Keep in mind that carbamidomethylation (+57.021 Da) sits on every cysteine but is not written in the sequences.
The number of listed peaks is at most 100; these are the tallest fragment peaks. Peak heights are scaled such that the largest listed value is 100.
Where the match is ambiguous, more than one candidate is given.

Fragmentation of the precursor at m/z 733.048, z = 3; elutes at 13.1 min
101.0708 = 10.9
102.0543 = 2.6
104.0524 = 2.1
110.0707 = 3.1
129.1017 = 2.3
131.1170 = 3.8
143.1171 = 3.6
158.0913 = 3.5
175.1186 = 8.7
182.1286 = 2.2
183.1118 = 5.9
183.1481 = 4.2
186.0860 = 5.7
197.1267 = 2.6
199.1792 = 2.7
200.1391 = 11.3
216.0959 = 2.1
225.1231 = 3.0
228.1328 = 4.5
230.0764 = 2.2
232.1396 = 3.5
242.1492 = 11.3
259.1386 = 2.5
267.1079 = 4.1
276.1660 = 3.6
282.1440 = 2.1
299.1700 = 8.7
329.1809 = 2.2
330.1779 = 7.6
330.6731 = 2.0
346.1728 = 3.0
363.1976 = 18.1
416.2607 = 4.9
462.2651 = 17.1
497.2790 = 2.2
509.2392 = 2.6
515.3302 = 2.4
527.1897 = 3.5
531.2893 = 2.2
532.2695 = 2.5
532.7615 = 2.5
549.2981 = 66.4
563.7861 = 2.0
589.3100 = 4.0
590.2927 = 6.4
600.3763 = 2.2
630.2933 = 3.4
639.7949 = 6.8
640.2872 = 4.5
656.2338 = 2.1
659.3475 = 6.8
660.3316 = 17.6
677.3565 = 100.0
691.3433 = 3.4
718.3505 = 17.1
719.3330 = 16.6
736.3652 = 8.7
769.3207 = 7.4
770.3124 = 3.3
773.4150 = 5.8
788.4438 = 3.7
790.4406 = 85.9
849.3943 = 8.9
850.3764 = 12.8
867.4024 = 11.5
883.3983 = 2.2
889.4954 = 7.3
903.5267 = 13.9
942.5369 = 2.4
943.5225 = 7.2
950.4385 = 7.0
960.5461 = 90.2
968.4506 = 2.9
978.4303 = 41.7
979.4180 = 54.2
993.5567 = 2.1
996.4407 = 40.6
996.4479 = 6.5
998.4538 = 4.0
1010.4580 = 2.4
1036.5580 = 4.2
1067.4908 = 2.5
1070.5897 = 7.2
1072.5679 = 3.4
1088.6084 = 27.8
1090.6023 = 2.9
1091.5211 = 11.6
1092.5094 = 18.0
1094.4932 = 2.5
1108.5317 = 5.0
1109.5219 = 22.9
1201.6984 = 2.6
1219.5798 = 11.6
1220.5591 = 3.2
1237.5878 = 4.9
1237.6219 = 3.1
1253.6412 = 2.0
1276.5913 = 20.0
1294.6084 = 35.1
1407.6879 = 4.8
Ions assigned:
m/z 175.1186: y1
m/z 276.1660: y2
m/z 363.1976: y3
m/z 462.2651: y4
m/z 549.2981: y5
m/z 677.3565: y6
m/z 790.4406: y7
m/z 903.5267: y8
m/z 960.5461: y9
m/z 1088.6084: y10
m/z 1201.6984: y11
m/z 228.1328: b2
m/z 736.3652: b6
m/z 867.4024: b7
m/z 996.4479: b8
m/z 1109.5219: b9
m/z 1237.5878: b10
m/z 1294.6084: b11
m/z 1407.6879: b12
m/z 158.0913: y1-NH3
m/z 259.1386: y2-NH3
m/z 346.1728: y3-NH3
m/z 531.2893: y5-H2O
m/z 532.2695: y5-NH3
m/z 659.3475: y6-H2O
m/z 660.3316: y6-NH3
m/z 330.1779: y6-H2O^2
m/z 330.6731: y6-NH3^2
m/z 773.4150: y7-NH3
m/z 942.5369: y9-H2O
m/z 943.5225: y9-NH3
m/z 1070.5897: y10-H2O
m/z 589.3100: b5-H2O
m/z 590.2927: b5-NH3
m/z 718.3505: b6-H2O
m/z 719.3330: b6-NH3
m/z 849.3943: b7-H2O
m/z 850.3764: b7-NH3
m/z 978.4303: b8-H2O
m/z 979.4180: b8-NH3
m/z 1091.5211: b9-H2O
m/z 1092.5094: b9-NH3
m/z 1219.5798: b10-H2O
m/z 1220.5591: b10-NH3
m/z 1276.5913: b11-H2O
m/z 101.0708: a1
m/z 200.1391: a2
m/z 968.4506: a8
m/z 186.0860: int(QG)
m/z 216.0959: int(QS)
m/z 242.1492: int(IQ)
m/z 267.1079: int(EH)
m/z 299.1700: int(IQG)
m/z 329.1809: int(LQS)
m/z 527.1897: int(EHEM)
m/z 102.0543: imm. E
m/z 104.0524: imm. M
m/z 110.0707: imm. H
Ranked matches:
1. QVLEHEMEIQGLLQSVSTR: firm, 99%
Monoisotopic mass: 2196.1209 Da; Share of listed intensity explained: 83%; Backbone bonds with an ion: 14 of 18; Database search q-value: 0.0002; Observed mass: 2196.122 Da; Order not fixed by the main ion series: Q1-V2, L3-E6

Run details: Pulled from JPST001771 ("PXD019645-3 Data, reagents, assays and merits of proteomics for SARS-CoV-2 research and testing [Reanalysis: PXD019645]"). Experimental condition: material: cells. Enzymatic digestion was performed using trypsin. Instrument = Orbitrap Fusion Lumos.